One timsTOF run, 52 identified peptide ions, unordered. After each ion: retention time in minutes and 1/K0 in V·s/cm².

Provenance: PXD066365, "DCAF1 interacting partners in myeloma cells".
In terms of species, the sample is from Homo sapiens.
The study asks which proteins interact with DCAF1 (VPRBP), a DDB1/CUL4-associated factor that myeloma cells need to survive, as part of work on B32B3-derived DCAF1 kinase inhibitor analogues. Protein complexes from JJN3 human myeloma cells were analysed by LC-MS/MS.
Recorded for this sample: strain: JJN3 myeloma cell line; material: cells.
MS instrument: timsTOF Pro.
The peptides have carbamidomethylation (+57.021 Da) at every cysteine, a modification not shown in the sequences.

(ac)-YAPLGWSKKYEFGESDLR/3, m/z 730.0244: 66.8 min, 1/K0 0.913
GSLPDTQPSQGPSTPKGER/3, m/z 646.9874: 40.1 min, 1/K0 0.912
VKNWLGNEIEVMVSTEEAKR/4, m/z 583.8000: 95.1 min, 1/K0 0.856
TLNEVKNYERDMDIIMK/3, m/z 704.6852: 81.8 min, 1/K0 0.913
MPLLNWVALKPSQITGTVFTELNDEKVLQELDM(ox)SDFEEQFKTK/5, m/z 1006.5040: 114.4 min, 1/K0 1.111
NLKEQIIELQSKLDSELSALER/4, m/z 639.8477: 109.9 min, 1/K0 0.873
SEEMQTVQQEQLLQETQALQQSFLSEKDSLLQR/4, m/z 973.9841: 108.3 min, 1/K0 1.112
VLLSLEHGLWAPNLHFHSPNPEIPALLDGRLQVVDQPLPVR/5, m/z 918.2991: 107.2 min, 1/K0 1.118
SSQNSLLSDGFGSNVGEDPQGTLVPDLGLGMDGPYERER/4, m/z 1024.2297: 104.8 min, 1/K0 0.930
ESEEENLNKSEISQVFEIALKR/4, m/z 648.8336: 94.5 min, 1/K0 0.873
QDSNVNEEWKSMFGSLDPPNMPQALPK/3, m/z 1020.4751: 103.4 min, 1/K0 1.024
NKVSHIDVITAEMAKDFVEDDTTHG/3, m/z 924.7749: 88.4 min, 1/K0 1.014
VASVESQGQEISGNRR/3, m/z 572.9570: 37.3 min, 1/K0 0.851
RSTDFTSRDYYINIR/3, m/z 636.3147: 64.7 min, 1/K0 0.866
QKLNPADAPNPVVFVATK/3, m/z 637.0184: 75.8 min, 1/K0 0.833
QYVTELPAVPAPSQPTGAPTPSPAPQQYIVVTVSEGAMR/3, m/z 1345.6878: 104.0 min, 1/K0 1.210
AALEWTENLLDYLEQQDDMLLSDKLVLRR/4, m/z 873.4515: 116.7 min, 1/K0 1.027
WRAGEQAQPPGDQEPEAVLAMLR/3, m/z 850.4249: 93.9 min, 1/K0 0.934
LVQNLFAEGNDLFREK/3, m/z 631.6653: 92.2 min, 1/K0 0.903
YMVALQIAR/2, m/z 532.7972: 73.0 min, 1/K0 0.841
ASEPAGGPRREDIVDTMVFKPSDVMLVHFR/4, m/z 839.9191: 94.1 min, 1/K0 1.022
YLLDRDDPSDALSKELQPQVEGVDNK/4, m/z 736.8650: 87.0 min, 1/K0 0.819
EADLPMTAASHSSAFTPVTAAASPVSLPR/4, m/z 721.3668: 92.1 min, 1/K0 0.967
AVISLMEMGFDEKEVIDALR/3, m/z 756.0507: 109.7 min, 1/K0 0.992
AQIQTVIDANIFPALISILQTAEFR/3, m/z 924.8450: 119.0 min, 1/K0 1.168
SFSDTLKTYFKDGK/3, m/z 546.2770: 74.9 min, 1/K0 0.801
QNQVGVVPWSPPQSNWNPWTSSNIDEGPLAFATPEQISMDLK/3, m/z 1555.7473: 115.2 min, 1/K0 1.265
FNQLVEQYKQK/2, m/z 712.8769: 44.4 min, 1/K0 1.005
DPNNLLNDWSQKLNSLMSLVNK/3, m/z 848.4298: 116.5 min, 1/K0 0.959
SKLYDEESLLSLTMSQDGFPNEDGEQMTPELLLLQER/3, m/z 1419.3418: 111.8 min, 1/K0 1.219
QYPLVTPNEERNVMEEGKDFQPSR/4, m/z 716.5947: 77.9 min, 1/K0 0.932
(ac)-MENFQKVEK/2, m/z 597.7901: 57.0 min, 1/K0 0.927
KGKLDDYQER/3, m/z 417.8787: 11.8 min, 1/K0 0.719
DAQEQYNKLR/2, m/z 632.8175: 36.0 min, 1/K0 0.919
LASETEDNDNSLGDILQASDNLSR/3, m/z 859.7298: 94.6 min, 1/K0 0.955
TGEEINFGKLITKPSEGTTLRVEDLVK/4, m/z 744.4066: 92.1 min, 1/K0 1.000
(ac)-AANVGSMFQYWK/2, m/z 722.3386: 106.1 min, 1/K0 1.004
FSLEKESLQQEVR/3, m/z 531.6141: 61.1 min, 1/K0 0.771
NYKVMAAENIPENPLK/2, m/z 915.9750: 72.2 min, 1/K0 1.106
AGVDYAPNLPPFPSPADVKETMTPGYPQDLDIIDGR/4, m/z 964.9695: 107.3 min, 1/K0 0.983
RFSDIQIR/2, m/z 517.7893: 45.8 min, 1/K0 0.849
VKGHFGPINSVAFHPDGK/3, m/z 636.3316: 53.0 min, 1/K0 0.881
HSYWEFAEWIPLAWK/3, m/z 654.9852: 112.1 min, 1/K0 0.916
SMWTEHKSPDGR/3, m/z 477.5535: 33.4 min, 1/K0 0.751
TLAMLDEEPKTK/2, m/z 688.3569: 51.5 min, 1/K0 0.991
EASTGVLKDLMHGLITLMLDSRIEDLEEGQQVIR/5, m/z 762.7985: 118.2 min, 1/K0 0.962
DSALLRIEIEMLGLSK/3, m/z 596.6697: 110.5 min, 1/K0 0.848
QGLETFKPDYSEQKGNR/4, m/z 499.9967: 47.0 min, 1/K0 0.818
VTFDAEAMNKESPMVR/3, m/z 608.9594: 66.6 min, 1/K0 0.831
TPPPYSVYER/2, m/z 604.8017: 52.3 min, 1/K0 0.889
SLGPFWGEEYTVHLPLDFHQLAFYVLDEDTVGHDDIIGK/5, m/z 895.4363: 115.4 min, 1/K0 1.047
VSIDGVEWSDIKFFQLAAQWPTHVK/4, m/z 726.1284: 110.1 min, 1/K0 0.943